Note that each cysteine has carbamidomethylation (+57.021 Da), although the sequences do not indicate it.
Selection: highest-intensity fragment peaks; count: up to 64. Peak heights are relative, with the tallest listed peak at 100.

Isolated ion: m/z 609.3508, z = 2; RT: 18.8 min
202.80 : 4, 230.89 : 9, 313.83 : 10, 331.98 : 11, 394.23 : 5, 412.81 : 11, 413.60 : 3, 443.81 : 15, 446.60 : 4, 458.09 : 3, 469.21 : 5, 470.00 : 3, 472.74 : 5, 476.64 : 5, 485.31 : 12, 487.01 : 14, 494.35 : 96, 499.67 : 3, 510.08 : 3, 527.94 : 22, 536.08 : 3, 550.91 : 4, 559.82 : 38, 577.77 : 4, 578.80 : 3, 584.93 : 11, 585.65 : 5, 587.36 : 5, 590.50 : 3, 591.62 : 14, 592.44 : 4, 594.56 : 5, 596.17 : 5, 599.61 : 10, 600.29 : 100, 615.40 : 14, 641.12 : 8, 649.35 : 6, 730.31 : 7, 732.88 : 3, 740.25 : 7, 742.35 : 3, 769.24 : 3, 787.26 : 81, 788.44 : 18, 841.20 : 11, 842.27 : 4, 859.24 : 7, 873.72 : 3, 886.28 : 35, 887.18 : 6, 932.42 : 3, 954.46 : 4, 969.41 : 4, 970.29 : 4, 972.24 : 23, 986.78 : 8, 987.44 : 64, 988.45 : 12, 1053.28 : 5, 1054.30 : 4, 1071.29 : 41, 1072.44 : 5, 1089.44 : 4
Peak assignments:
- 202.80: a2
- 230.89: b2
- 313.83: b3-H2O
- 331.98: b3
- 394.23: y7^2
- 443.81: y8^2
- 469.21: y4-H2O
- 485.31: y9-H2O^2
- 487.01: y4
- 494.35: y9^2
- 559.82: y10^2
- 584.93: b6-H2O
- 600.29: parent-H2O^2
- 615.40: y5
- 730.31: y6
- 769.24: y7-H2O
- 787.26: y7
- 788.44: y7+i
- 841.20: b8-H2O
- 859.24: b8
- 886.28: y8
- 887.18: y8+i
- 969.41: y9-H2O
- 970.29: y9-NH3
- 972.24: b9
- 987.44: y9
- 988.45: y9+i
- 1053.28: b10-H2O
- 1071.29: b10
- 1072.44: b10+i
Putative peptide: VMTVGDKQLVK, 99%
PTMs: none
Formula: C53H96N14O16S
Calculated monoisotopic mass: 1216.6849 Da
Mass error: +1.7 ppm
Matched intensity: 78%
Backbone bonds with an ion: 10 of 10
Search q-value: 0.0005
From protein: Glyceraldehyde-3-phosphate dehydrogenase (C8U37_105161, A0A2T5IN64)
Position in protein: 298-308
Measured neutral mass: 1216.687 Da
Order taken from the database: none

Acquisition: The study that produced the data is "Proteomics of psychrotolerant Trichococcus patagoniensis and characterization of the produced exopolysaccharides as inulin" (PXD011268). The sample is from Trichococcus patagoniensis. The sample: strain: DSM 18806T; material: cells; treatment: growth at 30 °C; extract: French press lysate, in-gel tryptic digest; fraction: gel slice b. The peptides result from digestion with trypsin. Fragmentation: CID; instrument: LTQ Orbitrap. Fragments were measured at unit resolution, so match them within 0.5 m/z.